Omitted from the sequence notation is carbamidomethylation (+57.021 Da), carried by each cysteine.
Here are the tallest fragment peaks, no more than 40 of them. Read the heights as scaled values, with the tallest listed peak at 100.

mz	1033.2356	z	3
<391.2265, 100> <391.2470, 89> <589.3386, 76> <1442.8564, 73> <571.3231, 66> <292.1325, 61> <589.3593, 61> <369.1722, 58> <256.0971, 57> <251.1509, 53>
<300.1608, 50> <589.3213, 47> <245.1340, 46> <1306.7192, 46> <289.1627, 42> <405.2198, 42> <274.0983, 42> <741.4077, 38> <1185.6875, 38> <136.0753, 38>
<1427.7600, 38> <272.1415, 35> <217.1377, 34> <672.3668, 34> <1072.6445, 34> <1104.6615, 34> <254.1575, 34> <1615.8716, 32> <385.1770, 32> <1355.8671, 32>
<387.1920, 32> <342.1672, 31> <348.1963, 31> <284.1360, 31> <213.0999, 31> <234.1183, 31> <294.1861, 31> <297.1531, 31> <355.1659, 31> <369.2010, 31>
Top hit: IADSVGAYLVVDMAHISGLIAAEVIPTPFK - uncertain
Neutral mass: 3096.685 Da
Peaks accounted for:
| m/z | ion |
|---|---|
| 136.0753 | Y immonium |
| 292.1325 | internal-GAY |
| 294.1861 | y2 |
| 300.1608 | b3 |
| 348.1963 | internal-AYL |
| 369.1722 | b4-H2O |
| 387.1920 | b4 |
| 391.2265 | y3 |
| 571.3231 | y5-H2O |
| 589.3386 | y5 |
| 1185.6875 | y11 |
| 1306.7192 | y25^2 |
| 1442.8564 | y14 |

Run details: Proteins were proteolysed with trypsin.